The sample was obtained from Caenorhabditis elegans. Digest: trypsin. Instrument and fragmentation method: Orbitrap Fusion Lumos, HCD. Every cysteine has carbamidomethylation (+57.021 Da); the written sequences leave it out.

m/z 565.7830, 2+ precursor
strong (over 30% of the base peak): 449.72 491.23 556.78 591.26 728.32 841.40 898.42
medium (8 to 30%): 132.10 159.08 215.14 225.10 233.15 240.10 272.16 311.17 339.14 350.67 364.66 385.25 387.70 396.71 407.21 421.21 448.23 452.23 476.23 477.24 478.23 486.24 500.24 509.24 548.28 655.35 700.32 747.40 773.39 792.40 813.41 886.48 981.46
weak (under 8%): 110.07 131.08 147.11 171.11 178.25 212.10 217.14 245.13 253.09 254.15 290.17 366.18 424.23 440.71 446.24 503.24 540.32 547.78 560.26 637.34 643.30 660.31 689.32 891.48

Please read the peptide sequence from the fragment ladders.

The neutral mass of the precursor (m/z 565.7830, 2+) is 1129.551 Da.

Series: y; read from: C-terminus; start: water plus a proton (19.018):
y1 132.10: +113.08 = L/I
y2 233.15: +101.05 = T
y3 290.17: +57.02 = G
y5 540.32: +250.15 = a mass that would fit H + L/I
y6 655.35: +115.03 = D
y7 792.40: +137.05 = H
y8 891.48: +99.08 = V
The whole peptide (MH+) lies 239.08 above the last y ion, matching an unresolved gap

Here is the b series, read from the N-terminus and starting from a proton (1.007):
b(n) 240.10: +239.09 = an unresolved gap
b(n) 476.23: +236.13 = a mass that would fit H + V
b(n) 591.26: +115.03 = D
b(n) 728.32: +137.06 = H
b(n) 841.40: +113.08 = L/I
b(n) 898.42: +57.02 = G
Final b -> MH+ less water: 214.13 = a mass that would fit L/I + T

These steps get as far as <gap 239.09>VHDHLGTL, leaving the gaps open. I and L are not distinguished.

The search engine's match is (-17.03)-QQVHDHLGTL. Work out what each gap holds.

(-17.03)-QQ accounts for the 239.09 gap (calc. 239.091).
Calculated mass 1129.552 Da; observed 1129.551 Da.

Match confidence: very high, 99%
Interpreted peaks:
* 110.07 = Imm-H
* 131.08 = internal GT-CO
* 132.10 = y1
* 159.08 = internal GT
* 171.11 = internal LG
* 212.10 = a2
* 215.14 = y2-H2O
* 225.10 = internal HD-CO
* 233.15 = y2
* 240.10 = b2
* 253.09 = internal HD
* 272.16 = y3-H2O
* 290.17 = y3
* 311.17 = a3
* 364.66 = b6(2+)
* 366.18 = internal DHL
* 385.25 = y4-H2O
* 387.70 = y7-H2O(2+)
* 396.71 = y7(2+)
* 421.21 = b7(2+)
* 440.71 = b8-H2O(2+)
* 446.24 = y8(2+)
* 448.23 = a4
* 449.72 = b8(2+)
* 476.23 = b4
* 491.23 = b9-H2O(2+)
* 500.24 = b9(2+)
* 503.24 = internal HDHL
* 540.32 = y5
* 556.78 = precursor-H2O(2+)
* 591.26 = b5
* 637.34 = y6-H2O
* 655.35 = y6
* 700.32 = a6
* 728.32 = b6
* 792.40 = y7
* 813.41 = a7
* 841.40 = b7
* 891.48 = y8
* 898.42 = b8
* 981.46 = b9-H2O